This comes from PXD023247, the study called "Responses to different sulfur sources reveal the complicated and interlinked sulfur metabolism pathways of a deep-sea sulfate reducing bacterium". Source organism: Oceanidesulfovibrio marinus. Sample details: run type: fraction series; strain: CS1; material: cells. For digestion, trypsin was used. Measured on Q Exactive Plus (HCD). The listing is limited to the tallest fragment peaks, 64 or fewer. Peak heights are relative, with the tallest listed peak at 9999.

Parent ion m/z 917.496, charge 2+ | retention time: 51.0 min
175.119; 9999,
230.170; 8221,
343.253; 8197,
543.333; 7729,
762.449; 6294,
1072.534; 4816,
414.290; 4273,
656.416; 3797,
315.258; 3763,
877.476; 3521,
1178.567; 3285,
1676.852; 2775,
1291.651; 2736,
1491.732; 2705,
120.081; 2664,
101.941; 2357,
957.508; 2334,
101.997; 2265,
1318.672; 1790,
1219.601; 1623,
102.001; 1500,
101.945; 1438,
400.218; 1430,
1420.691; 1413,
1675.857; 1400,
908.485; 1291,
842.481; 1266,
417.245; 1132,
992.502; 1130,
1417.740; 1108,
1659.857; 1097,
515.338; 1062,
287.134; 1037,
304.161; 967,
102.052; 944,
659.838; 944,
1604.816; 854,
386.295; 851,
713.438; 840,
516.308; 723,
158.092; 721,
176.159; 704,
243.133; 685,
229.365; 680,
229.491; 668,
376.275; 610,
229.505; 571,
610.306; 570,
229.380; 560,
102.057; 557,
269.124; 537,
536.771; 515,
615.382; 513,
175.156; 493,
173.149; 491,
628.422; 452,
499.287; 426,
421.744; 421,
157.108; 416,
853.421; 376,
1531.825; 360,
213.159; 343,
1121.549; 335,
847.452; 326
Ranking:
- [TMT6plex]-LAELGEDDFVVLER (secure, 99%)
Elemental formula: C79[13C]4H133N18[15N]O27; Theoretical neutral mass: 1832.9723 Da; Cleavages seen: 13 of 13; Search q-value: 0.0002
Fragment matches:
175.119; 9999 "y1",
230.170; 8221 "tag ion",
343.253; 8197 "b1",
543.333; 7729 "b3",
762.449; 6294 "y6",
1072.534; 4816 "b8",
414.290; 4273 "b2",
656.416; 3797 "b4",
315.258; 3763 "a1",
877.476; 3521 "y7",
1178.567; 3285 "y10",
1676.852; 2775 "unassigned",
1291.651; 2736 "y11",
1491.732; 2705 "y13",
120.081; 2664 "imm F",
101.941; 2357 "unassigned",
957.508; 2334 "b7",
101.997; 2265 "unassigned",
1318.672; 1790 "b10",
1219.601; 1623 "b9",
102.001; 1500 "unassigned",
101.945; 1438 "unassigned",
400.218; 1430 "y3-NH3",
1420.691; 1413 "y12",
1675.857; 1400 "unassigned",
908.485; 1291 "parent-H2O^2",
842.481; 1266 "b6",
417.245; 1132 "y3",
992.502; 1130 "y8",
1417.740; 1108 "b11",
1659.857; 1097 "b13",
515.338; 1062 "a3",
287.134; 1037 "y2-NH3",
304.161; 967 "y2",
102.052; 944 "unassigned",
659.838; 944 "unassigned",
1604.816; 854 "unassigned",
386.295; 851 "a2",
713.438; 840 "b5",
516.308; 723 "y4",
158.092; 721 "y1-NH3",
176.159; 704 "unassigned",
243.133; 685 "internal EL",
229.365; 680 "unassigned",
229.491; 668 "unassigned",
376.275; 610 "unassigned",
229.505; 571 "unassigned",
610.306; 570 "unassigned",
229.380; 560 "unassigned",
102.057; 557 "unassigned",
269.124; 537 "unassigned",
536.771; 515 "unassigned",
615.382; 513 "y5",
175.156; 493 "unassigned",
173.149; 491 "unassigned",
628.422; 452 "a4",
499.287; 426 "y4-NH3",
421.744; 421 "unassigned",
157.108; 416 "y1-H2O",
853.421; 376 "unassigned",
1531.825; 360 "unassigned",
213.159; 343 "internal VL",
1121.549; 335 "y9",
847.452; 326 "unassigned"